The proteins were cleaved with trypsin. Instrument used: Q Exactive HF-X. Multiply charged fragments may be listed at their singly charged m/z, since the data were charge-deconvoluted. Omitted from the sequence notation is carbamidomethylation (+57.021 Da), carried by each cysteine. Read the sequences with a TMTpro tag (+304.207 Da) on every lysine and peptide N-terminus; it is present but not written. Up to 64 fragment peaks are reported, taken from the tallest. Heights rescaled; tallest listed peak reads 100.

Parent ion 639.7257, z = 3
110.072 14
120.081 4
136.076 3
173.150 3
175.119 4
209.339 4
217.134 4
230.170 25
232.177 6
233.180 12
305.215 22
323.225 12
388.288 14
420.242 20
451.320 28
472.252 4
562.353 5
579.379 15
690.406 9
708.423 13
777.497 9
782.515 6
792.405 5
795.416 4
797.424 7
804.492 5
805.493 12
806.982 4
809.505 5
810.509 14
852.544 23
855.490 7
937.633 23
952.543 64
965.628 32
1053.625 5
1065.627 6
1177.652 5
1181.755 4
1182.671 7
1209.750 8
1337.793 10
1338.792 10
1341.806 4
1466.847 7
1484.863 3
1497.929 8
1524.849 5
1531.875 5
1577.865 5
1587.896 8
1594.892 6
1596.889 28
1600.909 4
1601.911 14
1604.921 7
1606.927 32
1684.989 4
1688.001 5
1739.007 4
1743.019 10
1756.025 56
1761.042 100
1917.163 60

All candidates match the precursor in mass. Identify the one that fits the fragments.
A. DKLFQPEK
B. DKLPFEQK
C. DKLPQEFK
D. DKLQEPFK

The answer is DKLPFEQK, option B. Ion types: b and y; matched: 9 for A, 13 for B, 9 for C and 8 for D.

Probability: 99%
Fragment matches: y5 at 952.54; p at 1917.16; b3 at 965.63; y1 at 451.32; b2 at 852.54; a3 at 937.63; cleaved tag at 305.22; b1 at 420.24; y2 at 579.38; y3 at 708.42; b6 at 1338.79; y3-H2O at 690.41; y7 at 1497.93; b5 at 1209.75; b7 at 1466.85; y4 at 855.49; y6 at 1065.63; y2-NH3 at 562.35; imm F at 120.08; a5 at 1181.76